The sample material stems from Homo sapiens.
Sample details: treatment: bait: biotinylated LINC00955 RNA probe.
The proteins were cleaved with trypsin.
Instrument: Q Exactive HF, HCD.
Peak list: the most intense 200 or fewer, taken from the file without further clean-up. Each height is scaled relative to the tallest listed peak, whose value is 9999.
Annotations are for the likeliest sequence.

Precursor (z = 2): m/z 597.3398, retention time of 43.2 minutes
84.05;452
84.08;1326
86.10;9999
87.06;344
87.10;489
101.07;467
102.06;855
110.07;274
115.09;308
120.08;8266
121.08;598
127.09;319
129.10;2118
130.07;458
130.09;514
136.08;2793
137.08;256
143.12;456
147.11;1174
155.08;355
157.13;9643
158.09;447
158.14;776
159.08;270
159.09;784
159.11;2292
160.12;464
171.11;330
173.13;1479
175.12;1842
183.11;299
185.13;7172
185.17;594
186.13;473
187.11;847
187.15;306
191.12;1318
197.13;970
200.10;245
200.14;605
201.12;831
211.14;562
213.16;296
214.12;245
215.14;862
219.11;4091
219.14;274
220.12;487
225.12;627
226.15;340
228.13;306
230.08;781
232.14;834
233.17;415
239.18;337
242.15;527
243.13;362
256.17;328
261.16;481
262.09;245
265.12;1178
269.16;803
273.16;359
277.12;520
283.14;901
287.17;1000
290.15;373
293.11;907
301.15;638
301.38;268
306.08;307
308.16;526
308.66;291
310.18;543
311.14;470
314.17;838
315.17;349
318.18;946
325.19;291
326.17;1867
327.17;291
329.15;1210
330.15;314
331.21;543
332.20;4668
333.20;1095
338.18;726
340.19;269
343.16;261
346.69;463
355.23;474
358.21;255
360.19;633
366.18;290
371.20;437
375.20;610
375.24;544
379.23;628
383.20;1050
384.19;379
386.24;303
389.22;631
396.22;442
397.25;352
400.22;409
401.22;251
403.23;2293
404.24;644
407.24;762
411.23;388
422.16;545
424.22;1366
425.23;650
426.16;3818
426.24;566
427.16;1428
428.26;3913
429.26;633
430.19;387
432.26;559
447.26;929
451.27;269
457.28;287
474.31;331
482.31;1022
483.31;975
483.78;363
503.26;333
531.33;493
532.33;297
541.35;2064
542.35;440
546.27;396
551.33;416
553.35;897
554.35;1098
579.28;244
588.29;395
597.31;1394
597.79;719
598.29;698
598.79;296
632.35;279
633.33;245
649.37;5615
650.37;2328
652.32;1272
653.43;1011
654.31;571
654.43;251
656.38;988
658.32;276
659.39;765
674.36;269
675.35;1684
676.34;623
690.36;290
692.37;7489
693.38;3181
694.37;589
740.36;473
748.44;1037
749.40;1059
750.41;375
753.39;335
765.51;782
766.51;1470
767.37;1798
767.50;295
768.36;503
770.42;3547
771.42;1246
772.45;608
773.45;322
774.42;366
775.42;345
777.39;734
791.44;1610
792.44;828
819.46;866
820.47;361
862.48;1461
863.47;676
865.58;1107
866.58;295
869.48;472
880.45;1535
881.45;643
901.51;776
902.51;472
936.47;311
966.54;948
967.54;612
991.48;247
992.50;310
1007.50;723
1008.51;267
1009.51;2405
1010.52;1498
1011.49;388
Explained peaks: y1 +K 147.11 | y2 +Y 310.18 | y3 +N 424.22 | y5 +PK[+43.0058] 692.37 | y5++ 346.69 | y6 +V 791.44 | y6++ 396.22 | y7 +A 862.48 | b2 +AL 185.13 | b3 +F 332.20 | b4 +A 403.23 | y1-H2O 129.10 | y1-NH3 130.09 | y5-NH3 675.35 | a2 157.13 | a4 375.24 | internal AV-CO 143.12 | internal AV 171.11 | internal FA-CO 191.12 | internal VP 197.13 | internal FA 219.11 | internal LF-CO 233.17 | internal LF 261.16 | internal PK[+43.0058] 269.16 | internal FAV 318.18 | internal PK[+43.0058]NY 546.27 | immonium K-NH3 84.08 | immonium L/I 86.10 | immonium N 87.06 | immonium F 120.08 | immonium Y 136.08 | immonium L/I iso1 87.10 | immonium F iso1 121.08 | immonium Y iso1 137.08 | a2 iso1 158.14 | b2 iso1 186.13 | internal FA iso1 220.12 | b3 iso1 333.20 | b4 iso1 404.24 | y5 iso1 693.38 | y5 iso2 694.37
Assignment: ALFAVPK[+43.0058]NYK
Confidence: good, 90%
PTMs: carbamylation on K7 | Calculated monoisotopic mass: 1192.6604 Da | Explained intensity: 42% | Protein: Cleavage and polyadenylation specificity factor subunit 5 (NUDT21, O43809) | Position in protein: 183-192 | Organism: Homo sapiens | Order not fixed by the main ion series: A1-L2, P6-K7